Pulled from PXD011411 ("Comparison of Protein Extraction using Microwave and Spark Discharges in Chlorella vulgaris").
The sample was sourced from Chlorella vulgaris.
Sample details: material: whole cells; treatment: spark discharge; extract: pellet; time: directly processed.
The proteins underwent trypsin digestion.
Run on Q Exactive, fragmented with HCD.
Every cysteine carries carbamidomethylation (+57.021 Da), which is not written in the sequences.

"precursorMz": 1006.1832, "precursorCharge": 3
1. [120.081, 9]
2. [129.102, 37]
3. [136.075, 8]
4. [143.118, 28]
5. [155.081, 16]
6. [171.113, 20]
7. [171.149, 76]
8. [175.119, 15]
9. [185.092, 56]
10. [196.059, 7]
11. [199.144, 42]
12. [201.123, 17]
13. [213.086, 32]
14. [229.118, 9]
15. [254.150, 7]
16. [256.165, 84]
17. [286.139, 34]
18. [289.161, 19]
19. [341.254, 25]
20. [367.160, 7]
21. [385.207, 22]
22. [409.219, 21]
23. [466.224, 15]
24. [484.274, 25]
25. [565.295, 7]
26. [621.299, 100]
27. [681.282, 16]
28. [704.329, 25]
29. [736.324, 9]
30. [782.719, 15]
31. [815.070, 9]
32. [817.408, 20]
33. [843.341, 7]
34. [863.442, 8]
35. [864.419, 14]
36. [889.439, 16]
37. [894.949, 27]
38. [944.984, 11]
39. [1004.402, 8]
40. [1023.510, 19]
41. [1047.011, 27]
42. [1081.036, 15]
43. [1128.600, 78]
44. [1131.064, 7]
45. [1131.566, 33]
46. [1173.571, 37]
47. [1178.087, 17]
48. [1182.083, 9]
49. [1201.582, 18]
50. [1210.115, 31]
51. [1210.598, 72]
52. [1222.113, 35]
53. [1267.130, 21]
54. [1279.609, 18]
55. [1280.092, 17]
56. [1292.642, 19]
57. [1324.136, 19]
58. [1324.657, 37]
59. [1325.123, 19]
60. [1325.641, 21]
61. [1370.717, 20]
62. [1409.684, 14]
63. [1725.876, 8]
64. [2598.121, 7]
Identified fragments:
| m/z | ion |
|---|---|
| 175.119 | y1 |
| 289.161 | y3 |
| 704.329 | y7 |
| 817.408 | y8 |
| 409.219 | y8^2+ |
| 1128.600 | y11 |
| 894.949 | y18^2+ |
| 1023.510 | y21^2+ |
| 1081.036 | y22^2+ |
| 1131.566 | y23^2+ |
| 1182.083 | y24^2+ |
| 1210.598 | y25^2+ |
| 1267.130 | y26^2+ |
| 1324.657 | y27^2+ |
| 1409.684 | y29^2+ |
| 199.144 | b2 |
| 256.165 | b3 |
| 484.274 | b5 |
| 1370.717 | b15 |
| 944.984 | b20^2+ |
| 1173.571 | y24-NH3^2+ |
| 1201.582 | y25-H2O^2+ |
| 1292.642 | y27-CH4SO^2+ |
| 171.149 | a2 |
| 143.118 | internal-GI-CO |
| 171.113 | internal-GI |
| 201.123 | internal-ID-CO |
| 229.118 | internal-ID |
| 286.139 | internal-GID |
| 385.207 | internal-VGID |
Likeliest peptide: VVGIDLGTTN(deam)SAVAAM(ox)EGGKPTIITNAEGGR
Conf.: 98%
Share of listed intensity explained: 58%
Bond coverage: 16 of 30
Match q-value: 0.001
Protein's organism: Chlorella vulgaris
Neutral mass: 3015.528 Da
Residues whose order the peaks leave open: S11-V13, M16-K20, P21-I23, T25-E28